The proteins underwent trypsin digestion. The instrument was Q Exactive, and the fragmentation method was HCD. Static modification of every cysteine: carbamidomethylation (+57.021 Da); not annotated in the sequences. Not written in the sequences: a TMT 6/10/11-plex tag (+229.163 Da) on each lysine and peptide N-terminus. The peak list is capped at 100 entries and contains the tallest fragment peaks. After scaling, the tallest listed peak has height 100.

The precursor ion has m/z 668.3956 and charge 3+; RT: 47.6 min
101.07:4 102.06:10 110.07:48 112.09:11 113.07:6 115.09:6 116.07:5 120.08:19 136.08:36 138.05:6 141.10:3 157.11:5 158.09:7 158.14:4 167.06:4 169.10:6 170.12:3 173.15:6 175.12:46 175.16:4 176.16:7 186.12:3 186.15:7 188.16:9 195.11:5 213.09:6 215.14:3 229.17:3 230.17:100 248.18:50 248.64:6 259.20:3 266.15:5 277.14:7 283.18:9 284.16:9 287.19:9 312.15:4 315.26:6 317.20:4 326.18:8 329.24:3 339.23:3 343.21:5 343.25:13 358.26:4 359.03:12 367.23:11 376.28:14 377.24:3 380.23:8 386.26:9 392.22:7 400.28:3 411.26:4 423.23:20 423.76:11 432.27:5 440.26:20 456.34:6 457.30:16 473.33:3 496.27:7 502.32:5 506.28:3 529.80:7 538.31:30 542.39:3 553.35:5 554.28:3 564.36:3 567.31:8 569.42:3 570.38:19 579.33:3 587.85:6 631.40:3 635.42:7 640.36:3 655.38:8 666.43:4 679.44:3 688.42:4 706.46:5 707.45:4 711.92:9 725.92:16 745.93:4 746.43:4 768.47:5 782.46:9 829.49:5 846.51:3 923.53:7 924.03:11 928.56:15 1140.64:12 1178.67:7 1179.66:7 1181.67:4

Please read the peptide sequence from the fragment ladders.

Precursor at m/z 668.3956 and 3+, hence neutral mass 2002.165 Da.

From the C-terminus, the y series, with water plus one proton (19.018) as its origin:
y1 175.12: +156.10 = R
y3 343.21: +168.09 = possibly A + P
y4 440.26: +97.05 = P
y5 553.35: +113.09 = L/I
y6 666.43: +113.08 = L/I
y7 829.49: +163.06 = Y
y8 928.56: +99.07 = V
y10 1140.64: +212.08 = possibly D + P
Last y -> MH+ (whole peptide): 862.53 = an unread stretch

Here is the b series, read from the N-terminus and starting from a proton (1.007):
b1 287.19: +286.18 = G with the terminal +229.16
b2 386.26: +99.07 = V
b3 457.30: +71.04 = A
b4 570.38: +113.08 = L/I

Joining the ladders at b 570.38 and y 1140.64: 293.16 = possibly H + R

So far the sequence reads GVAL{293.16}{212.08}VYLLP{168.09}R, with masses in place of the unread parts. L is written for L/I.

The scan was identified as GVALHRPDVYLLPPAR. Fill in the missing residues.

293.16: HR, 293.160 by calculation
212.08: PD, 212.080 by calculation
168.09: PA, 168.090 by calculation
Its calculated mass is 2002.168 Da, and the precursor gives 2002.165.

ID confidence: near certain, 99%
Interpreted peaks: cleaved tag 230.17 | immonium H 110.07 | y1+ 175.12 | immonium Y 136.08 | b8++ 538.31 | y4-NH3+ 423.23 | y4+ 440.26 | b4+ 570.38 | b3+ 457.30 | b11++ 725.92 | y8+ 928.56 | y10+ 1140.64 | immonium R-NH3 112.09 | b6-NH3++ 423.76 | b1+ 287.19 | b2+ 386.26 | b12++ 782.46 | y3-NH3+ 326.18 | y1-NH3+ 158.09 | b8-NH3++ 529.80 | b9++ 587.85 | int(PA) 169.10 | int(PD) 213.09 | int(PPA) 266.15 | int(PP) 195.11 | b6++ 432.27 | y7+ 829.49 | y1-H2O+ 157.11 | y5+ 553.35 | y3+ 343.21 | y6+ 666.43 | int(PDV) 312.15 | a2+ 358.26 | y11-NH3++ 640.36 | a4+ 542.39 | int(PA-CO) 141.10 | b9-NH3++ 579.33 | b6-NH3+ 846.51 | a1+ 259.20